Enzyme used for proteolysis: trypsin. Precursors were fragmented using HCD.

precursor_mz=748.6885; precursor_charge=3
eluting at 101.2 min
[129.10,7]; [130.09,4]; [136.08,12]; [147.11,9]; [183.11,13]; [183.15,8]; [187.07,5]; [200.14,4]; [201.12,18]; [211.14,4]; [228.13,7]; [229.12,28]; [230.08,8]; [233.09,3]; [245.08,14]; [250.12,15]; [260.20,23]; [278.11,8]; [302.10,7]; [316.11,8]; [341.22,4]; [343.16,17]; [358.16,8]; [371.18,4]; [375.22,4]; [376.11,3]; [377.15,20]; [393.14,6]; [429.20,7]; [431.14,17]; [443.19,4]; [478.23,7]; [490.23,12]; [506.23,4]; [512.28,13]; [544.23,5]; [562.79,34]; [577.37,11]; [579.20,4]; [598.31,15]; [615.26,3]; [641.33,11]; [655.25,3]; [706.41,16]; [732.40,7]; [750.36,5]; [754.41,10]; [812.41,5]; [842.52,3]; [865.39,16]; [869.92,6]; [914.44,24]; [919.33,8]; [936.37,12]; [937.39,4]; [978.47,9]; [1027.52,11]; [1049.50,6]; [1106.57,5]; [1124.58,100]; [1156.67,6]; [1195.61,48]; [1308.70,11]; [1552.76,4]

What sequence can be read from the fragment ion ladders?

Converting the precursor at m/z 748.6885 (3+) to neutral mass gives 2243.044 Da.

y-ion ladder, read starting at the C-terminus, from H2O plus a proton (19.018):
y1 147.11: +128.09 = K
y2 260.20: +113.09 = L/I
y3 375.22: +115.02 = D
y4 512.28: +137.06 = H
y5 641.33: +129.05 = E
y6 754.41: +113.08 = L/I
y7 914.44: +160.03 = C(+57.02)
y8 1027.52: +113.08 = L/I
y9 1124.58: +97.06 = P
y10 1195.61: +71.03 = A
y11 1308.70: +113.09 = L/I
y13 1552.76: +244.06 = perhaps D + E (order unknown)
From the final y ion to the whole peptide (MH+): 691.29 = an open gap

Series: b; read from: N-terminus; start: a proton (1.007):
b2 229.12: +228.11 = perhaps D + L/I, or E + V, or M + P (order unknown)
b3 343.16: +114.04 = N
b4 506.23: +163.07 = Y
b? 936.37: +430.14 = an open gap

Given the precursor mass, the b ion at 506.23 and the y ion at 1552.76 break bonds that are 186.07 apart: perhaps W, or A + D, or E + G (order unknown)

Combined: [gap 228.11]NY[gap 186.07][gap 244.06]LAPLC[Carbamidomethyl]LEHDLK. These steps give only the mass of each gap. Read L as L or I.

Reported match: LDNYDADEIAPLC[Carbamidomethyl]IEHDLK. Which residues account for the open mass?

228.11 = LD (calculated 228.111)
186.07 = DA (calculated 186.064)
244.06 = DE (calculated 244.070)
Total: 2243.042 Da calculated, 2243.044 Da from the precursor.

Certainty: 0.99
Fragment annotation:
  1124.58 y9
  1195.61 y10
  562.79 y9 2+
  229.12 b2
  914.44 y7
  260.20 y2
  201.12 a2
  343.16 b3
  431.14 int DADE
  598.31 y10 2+
  250.12 int NY-CO
  245.08 int DE
  512.28 y4
  136.08 immonium Y
  936.37 b8
  1027.52 y8
  641.33 y5
  1308.70 y11
  754.41 y6
  147.11 y1
  183.15 int PL-CO
  316.11 int ADE
  358.16 int DEI
  919.33 b8-NH3
  278.11 int NY
  230.08 int DN
  302.10 int DAD
  129.10 y1-H2O
  478.23 a4
  429.20 int ADEI
  393.14 int DNY
  869.92 y15 2+
  187.07 int DA
  750.36 int PLC[Carbamidomethyl]IEH
  812.41 y14 2+
  1106.57 y9-H2O
  371.18 int PLC[Carbamidomethyl]
  375.22 y3
  130.09 y1-NH3
  211.14 int PL
  506.23 b4
  1552.76 y13